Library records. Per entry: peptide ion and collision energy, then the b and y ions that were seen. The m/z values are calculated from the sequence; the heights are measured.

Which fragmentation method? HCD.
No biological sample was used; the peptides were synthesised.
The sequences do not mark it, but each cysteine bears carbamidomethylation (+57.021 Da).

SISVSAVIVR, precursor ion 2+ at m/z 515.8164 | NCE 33
pk 175.119 150 [y(1)], pk 201.123 230 [b(2)], pk 274.187 20 [y(2)], pk 288.155 70 [b(3)],
pk 387.271 40 [y(3)], pk 486.340 80 [y(4)], pk 557.377 110 [y(5)], pk 644.409 579 [y(6)],
pk 743.477 170 [y(7)], pk 830.509 999 [y(8)]

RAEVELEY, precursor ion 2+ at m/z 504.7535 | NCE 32
pk 182.081 659 [y(1)], pk 311.124 20 [y(2)], pk 357.188 70 [b(3)], pk 456.257 130 [b(4)],
pk 585.299 999 [b(5)], pk 698.383 599 [b(6)], pk 827.426 709 [b(7)]

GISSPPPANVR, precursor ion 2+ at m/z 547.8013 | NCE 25
pk 171.113 110 [b(2)], pk 258.145 40 [b(3)], pk 278.664 10 [y(5)++], pk 327.190 50 [y(6)++],
pk 345.177 40 [b(4)], pk 375.716 999 [y(7)++], pk 419.233 90 [y(8)++], pk 442.230 20 [b(5)],
pk 462.749 20 [y(9)++], pk 556.320 40 [y(5)], pk 653.373 220 [y(6)], pk 750.426 609 [y(7)],
pk 837.458 50 [y(8)], pk 924.490 150 [y(9)]

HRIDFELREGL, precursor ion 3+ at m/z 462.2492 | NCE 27
pk 132.102 62 [y(1)], pk 261.643 999 [b(4)++], pk 335.177 125 [b(5)++], pk 399.698 312 [b(6)++],
pk 456.240 500 [b(7)++], pk 474.267 187 [y(4)], pk 522.278 125 [b(4)], pk 587.351 437 [y(5)],
pk 624.341 125 [y(10)++], pk 627.323 187 [b(10)++], pk 716.394 187 [y(6)], pk 863.462 250 [y(7)]

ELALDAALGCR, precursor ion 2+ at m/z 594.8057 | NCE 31
pk 175.119 40 [y(1)], pk 243.134 310 [b(2)], pk 314.171 240 [b(3)], pk 335.150 30 [y(2)],
pk 392.171 320 [y(3)], pk 427.255 10 [b(4)], pk 438.224 10 [y(8)++], pk 505.255 280 [y(4)],
pk 542.282 20 [b(5)], pk 576.292 350 [y(5)], pk 613.319 10 [b(6)], pk 647.329 529 [y(6)],
pk 684.356 20 [b(7)], pk 762.356 999 [y(7)], pk 875.440 440 [y(8)], pk 946.477 559 [y(9)]

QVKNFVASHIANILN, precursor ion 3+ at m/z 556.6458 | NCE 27
pk 133.061 839 [y(1)], pk 228.134 60 [b(2)], pk 246.145 110 [y(2)], pk 506.272 60 [b(9)++],
pk 562.814 80 [b(10)++], pk 598.333 140 [b(11)++], pk 617.341 10 [b(5)], pk 655.354 999 [b(12)++],
pk 711.896 919 [b(13)++], pk 716.409 10 [b(6)], pk 768.438 200 [b(14)++], pk 1195.658 20 [b(11)]

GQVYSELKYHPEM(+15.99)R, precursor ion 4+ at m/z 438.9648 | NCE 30
pk 175.119 130 [y(1)], pk 186.087 599 [b(2)], pk 274.628 460 [y(4)++], pk 285.156 10 [b(3)],
pk 322.154 110 [y(2)], pk 343.158 40 [y(5)++], pk 363.855 100 [y(8)+++], pk 424.690 70 [y(6)++],
pk 435.880 240 [y(10)+++], pk 451.197 80 [y(3)], pk 488.737 220 [y(7)++], pk 490.234 380 [y(11)+++],
pk 523.257 150 [y(12)+++], pk 545.279 330 [y(8)++], pk 548.250 589 [y(4)], pk 603.301 70 [b(10)++],
pk 609.800 190 [y(9)++], pk 653.316 999 [y(10)++], pk 685.309 220 [y(5)], pk 734.848 290 [y(11)++],
pk 784.382 230 [y(12)++], pk 848.372 210 [y(6)], pk 976.467 50 [y(7)]

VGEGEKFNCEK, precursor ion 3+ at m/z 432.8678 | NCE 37
pk 147.113 430 [y(1)], pk 157.097 280 [b(2)], pk 276.155 180 [y(2)], pk 286.140 20 [b(3)],
pk 413.200 210 [y(6)++], pk 436.186 549 [y(3)], pk 477.721 20 [y(7)++], pk 506.232 230 [y(8)++],
pk 550.229 629 [y(4)], pk 570.753 50 [y(9)++], pk 599.264 180 [y(10)++], pk 697.297 999 [y(5)],
pk 825.392 410 [y(6)], pk 954.435 50 [y(7)], pk 1011.456 220 [y(8)]

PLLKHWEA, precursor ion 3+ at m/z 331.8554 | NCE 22
pk 211.144 240 [b(2)], pk 219.098 30 [y(2)], pk 295.195 90 [b(5)++], pk 324.228 60 [b(3)],
pk 335.669 10 [y(5)++], pk 388.234 280 [b(6)++], pk 392.211 390 [y(6)++], pk 405.177 70 [y(3)],
pk 448.753 999 [y(7)++], pk 452.323 60 [b(4)], pk 452.756 539 [b(7)++], pk 542.236 50 [y(4)],
pk 589.382 40 [b(5)], pk 670.331 160 [y(5)], pk 775.461 50 [b(6)], pk 783.415 70 [y(6)]

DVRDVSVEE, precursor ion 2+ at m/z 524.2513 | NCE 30
pk 148.060 669 [y(1)], pk 215.103 10 [b(2)], pk 277.103 180 [y(2)], pk 336.669 40 [b(6)++],
pk 371.204 30 [b(3)], pk 376.171 20 [y(3)], pk 486.231 50 [b(4)], pk 585.299 140 [b(5)],
pk 672.331 549 [b(6)], pk 771.400 999 [b(7)], pk 833.400 40 [y(7)], pk 900.442 699 [b(8)]